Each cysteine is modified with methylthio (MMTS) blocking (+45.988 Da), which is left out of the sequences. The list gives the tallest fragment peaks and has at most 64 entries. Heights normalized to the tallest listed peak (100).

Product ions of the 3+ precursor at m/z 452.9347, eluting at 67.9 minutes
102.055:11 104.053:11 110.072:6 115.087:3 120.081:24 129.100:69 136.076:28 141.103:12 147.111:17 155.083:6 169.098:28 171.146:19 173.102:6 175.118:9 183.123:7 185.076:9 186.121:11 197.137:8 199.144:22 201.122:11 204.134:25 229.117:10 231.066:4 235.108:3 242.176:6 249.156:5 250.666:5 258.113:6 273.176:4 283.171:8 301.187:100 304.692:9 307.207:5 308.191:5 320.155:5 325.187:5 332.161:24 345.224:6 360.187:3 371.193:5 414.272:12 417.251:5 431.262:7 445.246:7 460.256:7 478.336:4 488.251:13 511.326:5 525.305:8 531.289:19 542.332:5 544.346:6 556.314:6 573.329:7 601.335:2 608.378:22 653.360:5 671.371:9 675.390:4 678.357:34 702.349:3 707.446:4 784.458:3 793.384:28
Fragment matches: {"y1 +K": 147.111, "y2 +G": 204.134, "y3 +P": 301.187, "y4 +L": 414.272, "y5 +Q": 542.332, "y6 +E": 671.371, "y7 +L": 784.458, "y1-H2O": 129.100, "y5-NH3": 525.305, "y6-H2O": 653.360, "b5-NH3": 556.314, "internal PAY": 332.161, "internal LEQ": 371.193, "internal PAYL": 445.246, "internal KPAY": 460.256, "internal PAYLEQ": 702.349, "immonium E": 102.055, "immonium Y": 136.076}
Possible identities:
1. LKPAYLEQLPGK - 0.99
PTMs: none
Chemical formula: C64H105N15O17
Mass error: +0.7 ppm
Explained intensity: 44%
Bond coverage: 7 of 11
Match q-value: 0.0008
Neutral mass: 1355.782 Da
Stretches of unproven order: L1-Y5

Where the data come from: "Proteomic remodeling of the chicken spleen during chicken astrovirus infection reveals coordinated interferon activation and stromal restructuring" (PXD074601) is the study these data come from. Origin (species): Gallus gallus. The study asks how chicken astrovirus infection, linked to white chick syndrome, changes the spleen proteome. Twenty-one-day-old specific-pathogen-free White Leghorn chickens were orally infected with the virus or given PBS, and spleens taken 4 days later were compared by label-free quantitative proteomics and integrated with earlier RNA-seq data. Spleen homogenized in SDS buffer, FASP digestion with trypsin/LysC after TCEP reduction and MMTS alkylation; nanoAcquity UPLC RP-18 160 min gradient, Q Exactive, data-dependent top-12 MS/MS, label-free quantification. Peptides were generated by digestion with trypsin. Tandem mass spectra were obtained on Q Exactive.